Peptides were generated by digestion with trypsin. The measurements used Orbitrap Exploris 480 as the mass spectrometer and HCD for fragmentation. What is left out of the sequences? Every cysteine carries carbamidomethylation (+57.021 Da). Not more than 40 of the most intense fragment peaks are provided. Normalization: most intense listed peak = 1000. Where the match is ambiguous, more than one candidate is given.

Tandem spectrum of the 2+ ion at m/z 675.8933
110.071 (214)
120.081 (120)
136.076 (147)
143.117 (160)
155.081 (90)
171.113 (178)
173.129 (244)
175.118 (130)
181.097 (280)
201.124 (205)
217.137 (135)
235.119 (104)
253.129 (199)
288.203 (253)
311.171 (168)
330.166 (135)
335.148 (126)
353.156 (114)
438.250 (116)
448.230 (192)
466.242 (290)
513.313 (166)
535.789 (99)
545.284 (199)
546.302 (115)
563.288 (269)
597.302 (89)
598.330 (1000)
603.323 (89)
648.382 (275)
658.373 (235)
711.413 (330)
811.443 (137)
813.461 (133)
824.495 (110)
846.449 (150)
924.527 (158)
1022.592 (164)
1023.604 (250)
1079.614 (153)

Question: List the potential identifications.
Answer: GLTGPTLLPGTPAR
Confidence: very high
Not ruled out: none found

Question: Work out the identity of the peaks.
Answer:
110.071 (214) unknown
120.081 (120) unknown
136.076 (147) unknown
143.117 (160) a2+
155.081 (90) unknown
171.113 (178) b2+
173.129 (244) unknown
175.118 (130) y1+
181.097 (280) unknown
201.124 (205) unknown
217.137 (135) unknown
235.119 (104) unknown
253.129 (199) unknown
288.203 (253) unknown
311.171 (168) b4-H2O+
330.166 (135) unknown
335.148 (126) unknown
353.156 (114) unknown
438.250 (116) unknown
448.230 (192) unknown
466.242 (290) unknown
513.313 (166) unknown
535.789 (99) unknown
545.284 (199) unknown
546.302 (115) unknown
563.288 (269) unknown
597.302 (89) unknown
598.330 (1000) y6+
603.323 (89) unknown
648.382 (275) unknown
658.373 (235) unknown
711.413 (330) y7+
811.443 (137) unknown
813.461 (133) unknown
824.495 (110) y8+
846.449 (150) unknown
924.527 (158) unknown
1022.592 (164) y10+
1023.604 (250) unknown
1079.614 (153) y11+

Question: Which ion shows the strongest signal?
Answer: At m/z 598.330: y6+, corresponding to the last 6 residues (PGTPAR), charge 1+.

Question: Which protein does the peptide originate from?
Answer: Peroxisomal bifunctional enzyme (EHHADH, Q08426), residues 538 to 551.

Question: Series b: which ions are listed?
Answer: b2.

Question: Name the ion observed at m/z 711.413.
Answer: It is y7+ at m/z 711.413: the last 7 residues (LPGTPAR), charge 1+.